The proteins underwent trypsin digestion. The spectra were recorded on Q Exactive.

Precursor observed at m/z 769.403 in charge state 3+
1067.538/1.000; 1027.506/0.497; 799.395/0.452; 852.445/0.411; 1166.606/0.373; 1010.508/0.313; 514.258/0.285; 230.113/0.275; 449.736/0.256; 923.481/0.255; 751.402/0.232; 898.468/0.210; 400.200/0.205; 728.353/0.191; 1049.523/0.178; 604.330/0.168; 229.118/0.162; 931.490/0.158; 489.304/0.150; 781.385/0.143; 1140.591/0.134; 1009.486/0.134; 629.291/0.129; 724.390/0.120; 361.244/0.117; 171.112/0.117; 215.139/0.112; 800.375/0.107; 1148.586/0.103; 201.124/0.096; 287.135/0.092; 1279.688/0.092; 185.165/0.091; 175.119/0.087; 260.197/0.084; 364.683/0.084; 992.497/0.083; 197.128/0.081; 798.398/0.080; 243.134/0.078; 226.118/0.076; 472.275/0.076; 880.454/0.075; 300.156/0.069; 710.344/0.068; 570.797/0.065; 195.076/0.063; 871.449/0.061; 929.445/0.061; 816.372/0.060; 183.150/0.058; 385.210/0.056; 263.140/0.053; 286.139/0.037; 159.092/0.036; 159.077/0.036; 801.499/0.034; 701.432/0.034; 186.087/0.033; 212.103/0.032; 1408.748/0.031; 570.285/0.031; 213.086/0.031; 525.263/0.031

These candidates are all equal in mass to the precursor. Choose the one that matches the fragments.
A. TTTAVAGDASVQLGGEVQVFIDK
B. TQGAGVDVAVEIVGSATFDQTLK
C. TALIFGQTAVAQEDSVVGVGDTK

Final answer: B, TQGAGVDVAVEIVGSATFDQTLK.

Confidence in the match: 99%
Peak labels:
int. SA: 159.077
int. VA: 171.112
int. QG: 186.087
int. TL-H2O: 197.128
int. VE-CO: 201.124
b2-H2O: 212.103
b2-NH3: 213.086
int. TL: 215.139
int. VE: 229.118
b2: 230.113
int. EI: 243.134
y2: 260.197
int. DVA: 286.139
b3: 287.135
int. AVE: 300.156
y3: 361.244
int. VDVA: 385.210
y4-NH3: 472.275
y4: 489.304
b6: 514.258
y10-H2O(2+): 525.263
y5: 604.330
b7: 629.291
b8-H2O: 710.344
b8: 728.353
y6: 751.402
b9-H2O: 781.385
b9: 799.395
y7: 852.445
b10-H2O: 880.454
b10: 898.468
y8: 923.481
y9-H2O: 992.497
b11-H2O: 1009.486
y9: 1010.508
b11: 1027.506
y10-H2O: 1049.523
y10: 1067.538
b12: 1140.591
y11-H2O: 1148.586
y11: 1166.606
y12: 1279.688
y13: 1408.748